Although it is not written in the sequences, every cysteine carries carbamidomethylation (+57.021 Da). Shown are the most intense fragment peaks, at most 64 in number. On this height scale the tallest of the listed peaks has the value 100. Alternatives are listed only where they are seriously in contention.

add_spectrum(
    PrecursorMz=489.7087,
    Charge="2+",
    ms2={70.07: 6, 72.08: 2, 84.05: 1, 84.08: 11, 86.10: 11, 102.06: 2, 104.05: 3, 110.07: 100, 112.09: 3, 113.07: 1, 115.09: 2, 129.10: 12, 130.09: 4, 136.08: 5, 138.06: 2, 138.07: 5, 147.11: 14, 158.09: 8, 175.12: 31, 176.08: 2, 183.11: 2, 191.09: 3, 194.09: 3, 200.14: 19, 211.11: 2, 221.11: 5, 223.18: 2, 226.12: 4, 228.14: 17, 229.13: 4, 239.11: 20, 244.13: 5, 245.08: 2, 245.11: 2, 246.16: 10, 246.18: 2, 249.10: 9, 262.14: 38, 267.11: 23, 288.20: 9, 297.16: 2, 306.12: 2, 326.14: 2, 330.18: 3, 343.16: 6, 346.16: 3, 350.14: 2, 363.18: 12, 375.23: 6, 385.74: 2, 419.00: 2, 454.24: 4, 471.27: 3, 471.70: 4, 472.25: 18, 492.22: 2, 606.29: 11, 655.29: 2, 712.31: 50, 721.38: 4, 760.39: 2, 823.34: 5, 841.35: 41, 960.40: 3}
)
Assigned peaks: y1 175.12; y3 363.18; y4 492.22; y5 655.29; y6 712.31; y7 841.35; b2 267.11; y1-NH3 158.09; y3-NH3 346.16; y7-H2O 823.34; b2-H2O 249.10; b3-H2O 306.12; a2 239.11; internal EGY 350.14; Imm-E-H2O 84.05; Imm-E 102.06; Imm-M 104.05; Imm-H 110.07; Imm-R-NH3 112.09; Imm-Y 136.08
Leading candidate: HEGYEGMR (prob. 99%)
PTMs: none | Calculated monoisotopic mass: 977.4025 Da | Precursor error: +0.3 ppm | Matched intensity: 54% | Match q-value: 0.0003 | Source protein: NADH-quinone oxidoreductase subunit F (nqo4, A0ABY3Z4B7) | Protein positions: 38-45 | Organism: Streptomyces rimosus | Order not shown by the fragments: G6-M7

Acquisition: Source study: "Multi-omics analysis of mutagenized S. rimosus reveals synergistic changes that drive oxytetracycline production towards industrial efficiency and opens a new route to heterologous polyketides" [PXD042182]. The sample originates from Streptomyces rimosus subsp. rimosus. Recorded for this sample: material: cells. The protein sample was treated with trypsin for digestion. Source instrument: Q Exactive HF. Where isotope peaks gave a fragment's charge, it was converted to its singly charged m/z.